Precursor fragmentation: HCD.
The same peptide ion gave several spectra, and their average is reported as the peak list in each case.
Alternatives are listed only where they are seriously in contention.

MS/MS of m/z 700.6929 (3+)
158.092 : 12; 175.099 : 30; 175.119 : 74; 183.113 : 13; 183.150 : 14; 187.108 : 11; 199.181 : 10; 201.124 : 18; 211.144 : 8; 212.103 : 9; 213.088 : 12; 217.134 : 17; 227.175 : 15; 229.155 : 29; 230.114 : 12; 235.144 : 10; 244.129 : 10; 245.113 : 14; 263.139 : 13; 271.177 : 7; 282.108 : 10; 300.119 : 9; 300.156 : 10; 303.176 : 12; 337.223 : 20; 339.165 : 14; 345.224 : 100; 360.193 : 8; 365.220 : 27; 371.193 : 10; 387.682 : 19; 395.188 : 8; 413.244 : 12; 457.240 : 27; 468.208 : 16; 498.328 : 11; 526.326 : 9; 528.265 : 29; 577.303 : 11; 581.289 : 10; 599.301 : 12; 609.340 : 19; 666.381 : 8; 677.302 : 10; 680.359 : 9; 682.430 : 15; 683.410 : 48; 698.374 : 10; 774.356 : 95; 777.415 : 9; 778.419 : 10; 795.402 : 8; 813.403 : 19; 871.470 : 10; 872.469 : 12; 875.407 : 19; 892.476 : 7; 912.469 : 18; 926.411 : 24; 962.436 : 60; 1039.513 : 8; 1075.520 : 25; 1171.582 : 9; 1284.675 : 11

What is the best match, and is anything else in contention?
EVQELVDVLLSTPNMEQR, probability 0.99

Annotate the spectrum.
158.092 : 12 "y1-NH3"; 175.099 : 30 "unassigned"; 175.119 : 74 "y1"; 183.113 : 13 "unassigned"; 183.150 : 14 "unassigned"; 187.108 : 11 "unassigned"; 199.181 : 10 "internal LL-CO"; 201.124 : 18 "a2"; 211.144 : 8 "unassigned"; 212.103 : 9 "internal PN"; 213.088 : 12 "unassigned"; 217.134 : 17 "unassigned"; 227.175 : 15 "internal LL"; 229.155 : 29 "unassigned"; 230.114 : 12 "unassigned"; 235.144 : 10 "unassigned"; 244.129 : 10 "unassigned"; 245.113 : 14 "unassigned"; 263.139 : 13 "unassigned"; 271.177 : 7 "unassigned"; 282.108 : 10 "unassigned"; 300.119 : 9 "unassigned"; 300.156 : 10 "unassigned"; 303.176 : 12 "y2"; 337.223 : 20 "unassigned"; 339.165 : 14 "unassigned"; 345.224 : 100 "unassigned"; 360.193 : 8 "unassigned"; 365.220 : 27 "unassigned"; 371.193 : 10 "internal QEL"; 387.682 : 19 "y6^2"; 395.188 : 8 "unassigned"; 413.244 : 12 "unassigned"; 457.240 : 27 "unassigned"; 468.208 : 16 "b4-H2O"; 498.328 : 11 "unassigned"; 526.326 : 9 "unassigned"; 528.265 : 29 "unassigned"; 577.303 : 11 "unassigned"; 581.289 : 10 "b5-H2O"; 599.301 : 12 "b5"; 609.340 : 19 "unassigned"; 666.381 : 8 "unassigned"; 677.302 : 10 "y5"; 680.359 : 9 "b6-H2O"; 682.430 : 15 "unassigned"; 683.410 : 48 "unassigned"; 698.374 : 10 "b6"; 774.356 : 95 "y6"; 777.415 : 9 "unassigned"; 778.419 : 10 "unassigned"; 795.402 : 8 "b7-H2O"; 813.403 : 19 "b7"; 871.470 : 10 "unassigned"; 872.469 : 12 "unassigned"; 875.407 : 19 "y7"; 892.476 : 7 "unassigned"; 912.469 : 18 "b8"; 926.411 : 24 "unassigned"; 962.436 : 60 "y8"; 1039.513 : 8 "unassigned"; 1075.520 : 25 "y9"; 1171.582 : 9 "y10-NH3"; 1284.675 : 11 "unassigned"